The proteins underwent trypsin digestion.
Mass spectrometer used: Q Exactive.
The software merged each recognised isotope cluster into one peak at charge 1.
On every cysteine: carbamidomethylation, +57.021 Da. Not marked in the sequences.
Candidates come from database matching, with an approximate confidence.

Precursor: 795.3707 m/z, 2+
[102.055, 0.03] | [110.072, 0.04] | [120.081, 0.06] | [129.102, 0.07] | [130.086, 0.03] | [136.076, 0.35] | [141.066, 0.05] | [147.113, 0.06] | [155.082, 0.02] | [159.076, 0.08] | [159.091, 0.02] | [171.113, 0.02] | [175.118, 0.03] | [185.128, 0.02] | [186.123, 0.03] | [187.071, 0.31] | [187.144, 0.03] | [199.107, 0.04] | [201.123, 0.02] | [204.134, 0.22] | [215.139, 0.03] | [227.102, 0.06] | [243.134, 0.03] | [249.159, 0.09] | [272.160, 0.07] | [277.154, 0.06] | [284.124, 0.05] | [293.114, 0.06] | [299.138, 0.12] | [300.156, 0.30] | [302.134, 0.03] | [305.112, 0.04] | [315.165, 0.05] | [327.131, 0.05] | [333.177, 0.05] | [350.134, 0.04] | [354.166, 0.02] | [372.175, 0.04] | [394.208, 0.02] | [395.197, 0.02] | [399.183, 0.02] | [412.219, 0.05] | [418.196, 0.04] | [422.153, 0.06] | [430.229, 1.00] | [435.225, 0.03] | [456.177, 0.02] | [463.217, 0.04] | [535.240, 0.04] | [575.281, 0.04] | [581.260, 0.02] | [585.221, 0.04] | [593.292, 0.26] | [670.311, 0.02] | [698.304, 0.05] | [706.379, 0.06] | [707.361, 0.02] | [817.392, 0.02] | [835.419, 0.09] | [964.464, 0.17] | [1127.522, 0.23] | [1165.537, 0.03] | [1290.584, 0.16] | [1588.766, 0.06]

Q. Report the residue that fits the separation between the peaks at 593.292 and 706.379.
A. Gap of 113.087 observed, consistent with residue mass 113.084 for leucine or isoleucine (L/I).

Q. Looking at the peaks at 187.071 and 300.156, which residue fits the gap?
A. Subtraction gives 113.085, which matches the residue mass of leucine or isoleucine (L/I) (113.084).

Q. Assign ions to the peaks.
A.
| m/z | ion |
|---|---|
| 147.113 | y1 +K |
| 204.134 | y2 +G |
| 333.177 | y3 +E |
| 430.229 | y4 +P |
| 593.292 | y5 +Y |
| 706.379 | y6 +L |
| 835.419 | y7 +E |
| 964.464 | y8 +E |
| 1127.522 | y9 +Y |
| 1290.584 | y10 +Y |
| 187.071 | b2 +GE |
| 300.156 | b3 +I |
| 463.217 | b4 +Y |
| 129.102 | y1-H2O |
| 130.086 | y1-NH3 |
| 186.123 | y2-H2O |
| 315.165 | y3-H2O |
| 412.219 | y4-H2O |
| 575.281 | y5-H2O |
| 159.076 | a2 |
| 272.160 | a3 |
| 435.225 | a4 |
| 199.107 | PE-CO internal |
| 215.139 | EI-CO internal |
| 227.102 | PE internal |
| 243.134 | EI internal |
| 249.159 | IY-CO internal |
| 277.154 | IY internal |
| 284.124 | PEG internal |
| 293.114 | YE internal |
| 299.138 | YY-CO internal |
| 327.131 | YY internal |
| 354.166 | EEL-H2O internal |
| 372.175 | EEL internal |
| 422.153 | YEE internal |
| 456.177 | YYE internal |
| 535.240 | YEEL internal |
| 585.221 | YYEE internal |
| 102.055 | immonium E |
| 136.076 | immonium Y |

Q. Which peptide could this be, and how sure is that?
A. GEIYYEELYPEGK - 99%